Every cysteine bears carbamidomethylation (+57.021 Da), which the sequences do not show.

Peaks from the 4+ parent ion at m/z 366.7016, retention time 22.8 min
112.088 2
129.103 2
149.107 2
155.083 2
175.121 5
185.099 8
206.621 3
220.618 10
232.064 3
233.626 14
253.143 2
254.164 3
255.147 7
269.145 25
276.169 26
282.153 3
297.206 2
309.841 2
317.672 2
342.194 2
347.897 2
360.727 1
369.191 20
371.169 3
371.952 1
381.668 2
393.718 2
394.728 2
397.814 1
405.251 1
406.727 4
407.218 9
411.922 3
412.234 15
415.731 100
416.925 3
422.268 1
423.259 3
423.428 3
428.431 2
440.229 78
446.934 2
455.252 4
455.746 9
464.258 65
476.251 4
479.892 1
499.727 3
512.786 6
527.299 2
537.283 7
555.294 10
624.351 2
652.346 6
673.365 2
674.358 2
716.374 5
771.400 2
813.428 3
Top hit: PRDAPPPTRAETR
Confidence: 99%
Competing matches: n/a
Modified residues: none; Molecular formula: C61H102N22O20; Calculated monoisotopic mass: 1462.7641 Da; Precursor mass error: +9.0 ppm; Bonds covered: 8 of 12; Source protein: U1 small nuclear ribonucleoprotein 70 kDa (SNRNP70, P08621); Protein positions: 51-63; Precursor neutral mass: 1462.777 Da
Interpreted peaks: y1 at 175.121; y2 at 276.169; y4 at 476.251; y7^2 at 415.731; y8^2 at 464.258; y8^3 at 309.841; y9^2 at 512.786; y9^3 at 342.194; b2 at 254.164; b3 at 369.191; b3^2 at 185.099; b4 at 440.229; b4^2 at 220.618; b5 at 537.283; b5^2 at 269.145; b6^2 at 317.672; y6-NH3 at 716.374; y7-NH3 at 813.428; y7-H2O^2 at 406.727; y7-NH3^2 at 407.218; y8-H2O^2 at 455.252; y8-NH3^2 at 455.746; a4 at 412.234; internal PTRAE at 555.294; internal PPTRAE at 652.346; imm R-NH3 at 112.088

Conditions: Sampled organism(s): Homo sapiens. The data were collected using HCD fragmentation.